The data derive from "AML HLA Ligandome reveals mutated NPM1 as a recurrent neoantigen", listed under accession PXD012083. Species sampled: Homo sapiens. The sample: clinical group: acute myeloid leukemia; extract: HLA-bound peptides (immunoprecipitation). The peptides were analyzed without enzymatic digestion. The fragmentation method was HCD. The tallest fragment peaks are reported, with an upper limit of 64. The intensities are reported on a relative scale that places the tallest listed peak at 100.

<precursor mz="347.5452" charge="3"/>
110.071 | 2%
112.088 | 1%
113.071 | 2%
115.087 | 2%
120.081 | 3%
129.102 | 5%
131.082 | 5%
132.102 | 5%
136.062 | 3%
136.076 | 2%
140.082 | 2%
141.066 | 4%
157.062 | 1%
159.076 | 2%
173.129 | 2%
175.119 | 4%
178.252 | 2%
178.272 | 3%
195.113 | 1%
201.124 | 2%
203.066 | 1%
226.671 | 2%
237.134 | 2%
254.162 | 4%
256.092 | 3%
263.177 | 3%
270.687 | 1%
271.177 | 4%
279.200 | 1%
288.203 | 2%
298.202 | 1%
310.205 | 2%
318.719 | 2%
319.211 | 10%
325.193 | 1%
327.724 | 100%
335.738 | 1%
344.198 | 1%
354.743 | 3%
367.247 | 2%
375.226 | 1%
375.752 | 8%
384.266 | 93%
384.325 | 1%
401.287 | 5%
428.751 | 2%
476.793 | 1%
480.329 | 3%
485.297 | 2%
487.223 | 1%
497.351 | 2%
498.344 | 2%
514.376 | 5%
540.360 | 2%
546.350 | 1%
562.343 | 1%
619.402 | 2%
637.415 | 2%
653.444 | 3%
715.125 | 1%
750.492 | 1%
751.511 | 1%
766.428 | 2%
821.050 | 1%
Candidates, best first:
1) ASDPRIIRL, 99%
Mods: none | Elemental formula: C45H81N15O13 | Matched intensity: 45% | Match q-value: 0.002 | Species: Homo sapiens
Labelled peaks:
* 132.102 = y1+ +L
* 288.203 = y2+ +R
* 401.287 = y3+ +I
* 514.376 = y4+ +I
* 335.738 = y5++ +R
* 384.266 = y6++ +P
* 485.297 = y8++ +SD
* 159.076 = b2+ +AS
* 271.177 = y2-NH3+
* 497.351 = y4-NH3+
* 653.444 = y5-NH3+
* 750.492 = y6-NH3+
* 375.752 = y6-NH3++
* 141.066 = b2-H2O+
* 256.092 = b3-H2O+
* 131.082 = a2+
* 203.066 = internal-SD
* 254.162 = internal-PR
* 367.247 = internal-PRI
* 480.329 = internal-PRII
* 112.088 = immonium R-NH3